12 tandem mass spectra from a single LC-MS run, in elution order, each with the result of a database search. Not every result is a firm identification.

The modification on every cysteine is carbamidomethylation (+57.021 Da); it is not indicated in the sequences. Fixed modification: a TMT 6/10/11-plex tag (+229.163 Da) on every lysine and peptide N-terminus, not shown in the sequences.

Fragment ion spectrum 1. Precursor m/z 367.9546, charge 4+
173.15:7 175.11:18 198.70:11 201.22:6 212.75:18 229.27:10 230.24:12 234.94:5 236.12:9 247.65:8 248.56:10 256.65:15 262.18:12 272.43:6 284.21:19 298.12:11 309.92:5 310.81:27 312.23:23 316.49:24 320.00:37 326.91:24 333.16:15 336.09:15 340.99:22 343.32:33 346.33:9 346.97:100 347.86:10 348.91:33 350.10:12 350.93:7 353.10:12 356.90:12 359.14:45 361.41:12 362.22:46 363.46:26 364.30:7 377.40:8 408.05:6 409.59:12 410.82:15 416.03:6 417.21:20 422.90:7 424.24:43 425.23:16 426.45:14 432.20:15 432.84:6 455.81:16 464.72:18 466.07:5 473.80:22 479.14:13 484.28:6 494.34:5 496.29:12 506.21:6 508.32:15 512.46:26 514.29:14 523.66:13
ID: GHVEAPHSIHR - 0.99
Elemental formula: C61[13C]4H102N21[15N]O17
Assigned peaks:
b5^2+ 362.22
b2 424.24
b7^3+ 320.00
y2 312.23
y8^2+ 473.80
y1 175.11
y3 425.23
b6^2+ 410.82
y4-H2O 494.34

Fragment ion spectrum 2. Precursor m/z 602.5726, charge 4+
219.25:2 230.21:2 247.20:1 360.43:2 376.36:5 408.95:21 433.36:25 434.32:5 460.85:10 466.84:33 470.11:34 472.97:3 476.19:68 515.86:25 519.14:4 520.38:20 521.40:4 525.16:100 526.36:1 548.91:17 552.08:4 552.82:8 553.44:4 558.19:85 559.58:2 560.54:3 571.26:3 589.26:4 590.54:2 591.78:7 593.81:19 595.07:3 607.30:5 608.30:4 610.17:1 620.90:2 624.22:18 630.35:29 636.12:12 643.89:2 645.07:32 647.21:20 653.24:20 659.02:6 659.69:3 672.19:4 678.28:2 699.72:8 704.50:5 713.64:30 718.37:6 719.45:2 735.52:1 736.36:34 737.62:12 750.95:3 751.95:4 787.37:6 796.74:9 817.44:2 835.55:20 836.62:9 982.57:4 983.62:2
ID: KNN(deam)GACPSHFVESSGK - 0.90; or KN(deam)NGACPSHFVESSGK - 0.10
Too few site-determining ions to place the modification firmly.
Elemental formula: C95[13C]12H170N25[15N]3O32S
Assigned peaks for the first candidate:
b10^3+ 525.16
b11^3+ 558.19
b9^3+ 476.19
y5 736.36
b8^2+ 645.07
b9^2+ 713.64
b13^3+ 630.35
y2 433.36
b3^2+ 408.95
y3 520.38
y6 835.55
b8-H2O^2+ 636.12
y13^2+ 796.74
y5-H2O 718.37
y4 607.30
y1 376.36
y2 13C 434.32
y7 982.57
y3 13C 521.40
y8^2+ 560.54
b5^2+ 472.97
y7 13C 983.62
a1 559.58

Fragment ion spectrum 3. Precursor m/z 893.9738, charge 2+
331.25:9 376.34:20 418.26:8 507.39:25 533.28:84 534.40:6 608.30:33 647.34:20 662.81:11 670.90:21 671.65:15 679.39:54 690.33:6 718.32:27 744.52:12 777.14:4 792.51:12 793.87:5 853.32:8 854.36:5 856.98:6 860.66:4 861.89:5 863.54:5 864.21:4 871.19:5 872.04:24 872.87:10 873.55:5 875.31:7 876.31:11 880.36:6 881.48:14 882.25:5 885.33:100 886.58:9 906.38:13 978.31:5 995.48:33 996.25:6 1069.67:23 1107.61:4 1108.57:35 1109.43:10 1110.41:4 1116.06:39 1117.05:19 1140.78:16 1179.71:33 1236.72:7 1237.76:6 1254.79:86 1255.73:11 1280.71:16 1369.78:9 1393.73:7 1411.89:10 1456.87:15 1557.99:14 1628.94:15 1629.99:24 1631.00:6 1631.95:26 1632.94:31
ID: TSDNAYNIATMK - 0.99
Elemental formula: C71[13C]8H129N17[15N]2O25S
Assigned peaks:
p-H2O^2+ 885.33
y9 1254.79
b3 533.28
y4 679.39
b8 1108.57
b9 1179.71
y3 608.30
b7 995.48
b5 718.32
y2 507.39
y7 1069.67
b4 647.34
y1 376.34
y8 1140.78
b10 1280.71
y11 1456.87
b6 881.48
y6 906.38
y5 792.51
y9 13C 1255.73
b8 13C 1109.43
b11 1411.89
y10 1369.78
b1 331.25
b2 418.26
y9-H2O 1236.72
b11-H2O 1393.73
a5 690.33
b3 13C 534.40
b7-NH3 978.31
b6-H2O 863.54

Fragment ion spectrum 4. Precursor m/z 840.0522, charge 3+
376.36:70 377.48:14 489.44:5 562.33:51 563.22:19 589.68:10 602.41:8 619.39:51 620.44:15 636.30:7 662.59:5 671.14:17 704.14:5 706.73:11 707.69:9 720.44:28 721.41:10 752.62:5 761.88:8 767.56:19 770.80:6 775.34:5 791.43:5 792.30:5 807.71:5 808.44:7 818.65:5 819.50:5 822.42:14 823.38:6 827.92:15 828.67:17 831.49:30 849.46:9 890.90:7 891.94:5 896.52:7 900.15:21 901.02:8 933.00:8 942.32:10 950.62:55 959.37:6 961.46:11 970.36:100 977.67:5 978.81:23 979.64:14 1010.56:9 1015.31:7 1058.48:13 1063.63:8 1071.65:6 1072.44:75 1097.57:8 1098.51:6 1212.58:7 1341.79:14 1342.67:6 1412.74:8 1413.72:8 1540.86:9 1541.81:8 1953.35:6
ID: YNEMQ(deam)NSDEAQEETGWK - 0.75; or YNEMQN(deam)SDEAQEETGWK - 0.20
Too few site-determining ions to place the modification firmly.
Assigned peaks for the first candidate:
b15-H2O^2+ 970.36
b16^2+ 1072.44
y1 376.36
b14^2+ 950.62
y2 562.33
y3 619.39
y5-H2O 831.49
y4 720.44
y6 or b15^2+ 978.81
b13^2+ 900.15
b4 767.56
y2 13C 563.22
b9^2+ 671.14
y3 13C 620.44
y1 13C 377.48
b9 1341.79
b10^2+ 706.73
y6-NH3 961.46
y8^2+ 589.68
y4 13C 721.41
y14^2+ 942.32
b11 1540.86
y5 849.46
b6 1010.56
y16^2+ 1063.63
b7 1097.57
b10 1412.74
b11-H2O^2+ 761.88
b10 13C 1413.72
y3-NH3 602.41
b11 13C 1541.81
y14-H2O^2+ 933.00
b5 896.52
b3 636.30
b8 1212.58
b13-H2O^2+ 890.90
b11^2+ 770.80
b7 13C 1098.51
b9 13C 1342.67
b9-H2O^2+ 662.59
b2-H2O 489.44

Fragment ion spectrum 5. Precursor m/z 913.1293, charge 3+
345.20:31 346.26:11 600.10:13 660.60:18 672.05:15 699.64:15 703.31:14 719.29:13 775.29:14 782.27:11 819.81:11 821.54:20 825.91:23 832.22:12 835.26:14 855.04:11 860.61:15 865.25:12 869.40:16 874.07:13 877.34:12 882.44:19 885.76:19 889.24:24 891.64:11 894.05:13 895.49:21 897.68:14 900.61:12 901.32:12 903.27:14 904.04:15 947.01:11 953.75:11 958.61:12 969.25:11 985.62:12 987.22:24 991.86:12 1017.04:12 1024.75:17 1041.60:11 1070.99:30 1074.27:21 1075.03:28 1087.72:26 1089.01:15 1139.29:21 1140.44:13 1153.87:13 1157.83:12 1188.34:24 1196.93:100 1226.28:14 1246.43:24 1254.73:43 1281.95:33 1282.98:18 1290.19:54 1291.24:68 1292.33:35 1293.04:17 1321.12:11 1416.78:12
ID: GNYSLGYGFVEMKNEEDVAR picked at isotope +1 - 0.99
Elemental formula: C115[13C]8H188N28[15N]2O38S
Assigned peaks:
b17^2+ 1196.93
b19^2+ 1281.95
y3 345.20
b15^2+ 1075.03
y15^2+ 987.22
b18^2+ 1246.43
b16^2+ 1139.29
b6 821.54
y11^2+ 775.29
y14^2+ 958.61
y13^2+ 877.34
b11 1416.78
y7 832.22
b8 1041.60

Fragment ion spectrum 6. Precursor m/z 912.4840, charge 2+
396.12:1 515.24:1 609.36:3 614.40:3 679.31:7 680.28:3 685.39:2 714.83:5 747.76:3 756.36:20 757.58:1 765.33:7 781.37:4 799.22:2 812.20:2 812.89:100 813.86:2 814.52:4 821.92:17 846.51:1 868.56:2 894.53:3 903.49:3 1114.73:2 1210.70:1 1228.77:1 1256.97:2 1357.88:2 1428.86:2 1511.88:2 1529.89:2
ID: ATIVASNDLNEATIY - 0.90
Elemental formula: C77[13C]4H131N18[15N]O28
Assigned peaks:
b4 614.40
p-H2O^2+ 903.49
b5 685.39
b9 1114.73
b13 1529.89
b12 1428.86
b11 1357.88
b7-H2O 868.56
b13-H2O 1511.88
b10 1228.77

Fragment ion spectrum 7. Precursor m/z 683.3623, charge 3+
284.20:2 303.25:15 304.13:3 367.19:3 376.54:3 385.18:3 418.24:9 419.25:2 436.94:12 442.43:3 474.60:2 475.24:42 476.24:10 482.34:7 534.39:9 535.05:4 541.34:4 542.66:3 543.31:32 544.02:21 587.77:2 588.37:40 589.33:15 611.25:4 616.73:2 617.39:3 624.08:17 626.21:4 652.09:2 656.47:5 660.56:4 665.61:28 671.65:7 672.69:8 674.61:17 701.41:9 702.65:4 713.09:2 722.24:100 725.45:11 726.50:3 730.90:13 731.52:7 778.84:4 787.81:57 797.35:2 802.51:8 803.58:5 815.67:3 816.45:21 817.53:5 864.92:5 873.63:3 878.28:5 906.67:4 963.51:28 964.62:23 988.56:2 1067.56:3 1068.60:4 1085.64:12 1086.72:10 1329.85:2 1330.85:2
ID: LVVDCFPDATLIGDQR - 0.99
Elemental formula: C87[13C]4H147N22[15N]O28S
Assigned peaks:
b11-H2O^2+ 722.24
b12^2+ 787.81
y4 475.24
y5 588.37
y10^2+ 543.31
b10-H2O^2+ 665.61
b6 963.51
b5 816.45
b10^2+ 674.61
b9^2+ 624.08
y2 303.25
y5 13C 589.33
b11^2+ 730.90
y10 1085.64
y4 13C 476.24
y10 13C 1086.72
y10-H2O^2+ 534.39
y6 701.41
y3 418.24
y7 802.51
b4 656.47
b5 13C 817.53
y7 13C 803.58
y10-NH3 1068.60
b3 541.34
y10-H2O 1067.56
b2 442.43
y9 988.56
y3 13C 419.25

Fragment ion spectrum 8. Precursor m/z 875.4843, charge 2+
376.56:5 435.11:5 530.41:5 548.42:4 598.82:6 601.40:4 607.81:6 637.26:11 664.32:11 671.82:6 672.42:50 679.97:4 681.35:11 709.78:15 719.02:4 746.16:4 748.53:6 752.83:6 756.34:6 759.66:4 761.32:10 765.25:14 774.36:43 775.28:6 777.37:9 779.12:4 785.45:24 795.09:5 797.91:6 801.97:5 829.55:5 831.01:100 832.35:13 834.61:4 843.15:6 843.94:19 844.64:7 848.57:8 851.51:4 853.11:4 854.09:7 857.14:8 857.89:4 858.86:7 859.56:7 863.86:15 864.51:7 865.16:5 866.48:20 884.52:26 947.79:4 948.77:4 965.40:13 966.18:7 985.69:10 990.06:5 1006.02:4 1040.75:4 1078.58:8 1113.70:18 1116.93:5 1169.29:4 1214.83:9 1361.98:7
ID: TGANVIVTGATFGEIA - 0.90
Elemental formula: C75[13C]4H129N18[15N]O25
Assigned peaks:
b5 672.42
b7 884.52
b6 785.45
b10 1113.70
y8 765.25
y10 965.40
y6 637.26
b8 985.69
b11 1214.83
y11 1078.58

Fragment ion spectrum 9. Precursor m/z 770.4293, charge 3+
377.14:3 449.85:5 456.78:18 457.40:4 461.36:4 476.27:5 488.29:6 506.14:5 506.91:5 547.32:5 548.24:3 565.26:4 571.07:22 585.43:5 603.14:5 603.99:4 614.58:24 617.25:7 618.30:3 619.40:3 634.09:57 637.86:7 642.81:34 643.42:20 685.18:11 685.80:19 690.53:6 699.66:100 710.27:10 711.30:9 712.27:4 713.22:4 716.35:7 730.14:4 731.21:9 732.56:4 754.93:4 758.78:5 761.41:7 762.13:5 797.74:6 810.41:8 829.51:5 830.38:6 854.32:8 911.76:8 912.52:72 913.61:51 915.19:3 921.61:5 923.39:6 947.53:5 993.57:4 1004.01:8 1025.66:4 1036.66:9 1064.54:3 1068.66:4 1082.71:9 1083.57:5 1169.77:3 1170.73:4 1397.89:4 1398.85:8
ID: HVVFGELESGLPVLDAIER - 0.99
Elemental formula: C102[13C]4H170N25[15N]O31
Assigned peaks:
b11^2+ 699.66
y8 912.52
b10-H2O^2+ 634.09
y8 13C 913.61
b10^2+ 642.81
b9^2+ 614.58
b8^2+ 571.07
y8^2+ 456.78
y10 1082.71
b14^2+ 854.32
b15^2+ 911.76
y6 716.35
y4 488.29
b3-H2O 547.32
b6^2+ 449.85
y10 13C 1083.57
y9 1025.66
b11 1397.89
b7-H2O 993.57
b3 565.26
y11 1169.77

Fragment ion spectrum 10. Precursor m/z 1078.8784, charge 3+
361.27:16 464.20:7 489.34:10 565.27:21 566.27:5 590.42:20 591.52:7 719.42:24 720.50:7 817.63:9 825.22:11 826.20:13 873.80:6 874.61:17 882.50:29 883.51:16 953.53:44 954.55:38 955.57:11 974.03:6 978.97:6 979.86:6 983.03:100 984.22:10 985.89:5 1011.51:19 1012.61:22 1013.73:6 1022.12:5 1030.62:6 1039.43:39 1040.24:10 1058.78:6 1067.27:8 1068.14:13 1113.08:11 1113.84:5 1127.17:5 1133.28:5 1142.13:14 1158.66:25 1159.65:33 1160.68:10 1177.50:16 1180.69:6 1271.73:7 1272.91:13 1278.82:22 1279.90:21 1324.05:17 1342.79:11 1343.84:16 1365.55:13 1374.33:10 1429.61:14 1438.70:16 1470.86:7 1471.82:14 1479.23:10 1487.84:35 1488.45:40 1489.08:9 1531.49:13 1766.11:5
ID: AYTPYQPEVSQGTLQALFEYETQVSR - 0.99
Elemental formula: C143[13C]4H221N34[15N]O47
Assigned peaks:
b6 953.53
b17^2+ 1039.43
y7 882.50
y9 1158.66
y6 719.42
b9 or y22-NH3^2+ 1278.82
b3 565.27
y5 590.42
y8 1011.51
y3 361.27
y7 13C 883.51
b19^2+ 1177.50
y11 1342.79
y4 489.34
b13-H2O^2+ 817.63
b2 464.20
y10 1271.73
y5 13C 591.52
y6 13C 720.50
y12 1470.86
y17^2+ 978.97
b3 13C 566.27

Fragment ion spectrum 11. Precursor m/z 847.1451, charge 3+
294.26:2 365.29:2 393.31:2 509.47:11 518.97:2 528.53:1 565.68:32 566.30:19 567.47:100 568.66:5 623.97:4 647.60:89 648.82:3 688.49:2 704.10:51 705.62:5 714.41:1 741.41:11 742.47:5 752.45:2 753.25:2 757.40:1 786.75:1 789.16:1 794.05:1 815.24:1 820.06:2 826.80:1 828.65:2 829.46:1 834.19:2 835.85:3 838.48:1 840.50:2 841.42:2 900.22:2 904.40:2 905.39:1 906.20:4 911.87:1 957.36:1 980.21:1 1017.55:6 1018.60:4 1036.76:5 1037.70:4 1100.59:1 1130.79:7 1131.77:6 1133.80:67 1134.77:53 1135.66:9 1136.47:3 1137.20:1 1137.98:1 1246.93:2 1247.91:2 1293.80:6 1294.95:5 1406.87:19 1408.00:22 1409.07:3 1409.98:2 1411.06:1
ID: GLGACTDLIYLPPVVPVELQR - 0.99
Elemental formula: C113[13C]4H192N27[15N]O32S
Assigned peaks:
y10^2+ 567.47
b10^2+ 647.60
y10 1133.80
y10 13C 1134.77
b11^2+ 704.10
b11 1406.87
b9^2+ 566.30
b8^2+ 509.47
y6 741.41
b9 1130.79
b10 1293.80
b8 1017.55
b9 13C 1131.77
y12^2+ 705.62
y9 1036.76
y6 13C 742.47
b10 13C 1294.95
y9 13C 1037.70
b8 13C 1018.60
y11^2+ 623.97
b15^2+ 900.22
b7 904.40
y7 840.50
b12^2+ 752.45
b7 13C 905.39

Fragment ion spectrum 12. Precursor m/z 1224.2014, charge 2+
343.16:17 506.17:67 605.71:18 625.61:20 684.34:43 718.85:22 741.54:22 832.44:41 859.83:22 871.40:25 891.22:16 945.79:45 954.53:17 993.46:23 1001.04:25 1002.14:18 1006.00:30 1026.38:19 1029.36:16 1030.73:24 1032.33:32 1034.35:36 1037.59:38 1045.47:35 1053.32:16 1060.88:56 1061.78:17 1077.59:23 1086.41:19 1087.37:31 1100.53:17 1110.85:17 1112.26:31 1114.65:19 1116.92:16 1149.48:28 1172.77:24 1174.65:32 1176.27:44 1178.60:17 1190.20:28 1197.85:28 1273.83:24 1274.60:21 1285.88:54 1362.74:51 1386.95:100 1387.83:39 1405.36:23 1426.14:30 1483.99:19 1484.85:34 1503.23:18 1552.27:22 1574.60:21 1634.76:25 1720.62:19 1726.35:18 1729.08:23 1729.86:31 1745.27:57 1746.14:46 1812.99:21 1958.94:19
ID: IYVLNLDTLSWSQPVSLLR picked at isotope +1 - 0.99
Elemental formula: C111[13C]4H185N26[15N]O31
Assigned peaks:
y12 1386.95
b2 506.17
b7 1060.88
y11 1285.88
b6 945.79
y6 684.34
b5 832.44
y12 13C 1387.83
y10 1172.77
y15 1729.08
b4 718.85
y13-H2O 1483.99
b3 605.71
b1 343.16
b7 13C 1061.78

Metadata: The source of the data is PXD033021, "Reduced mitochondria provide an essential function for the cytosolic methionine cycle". The biological source of the sample is Paratrimastix pyriformis. Recorded for this sample: material: cells; tmt channels: differential centrifugation subcellular fractions (LOPIT). The peptides come from proteins digested with trypsin. The spectra come from Orbitrap Fusion, and fragmentation was by CID. Fragment tolerance: 0.5 m/z.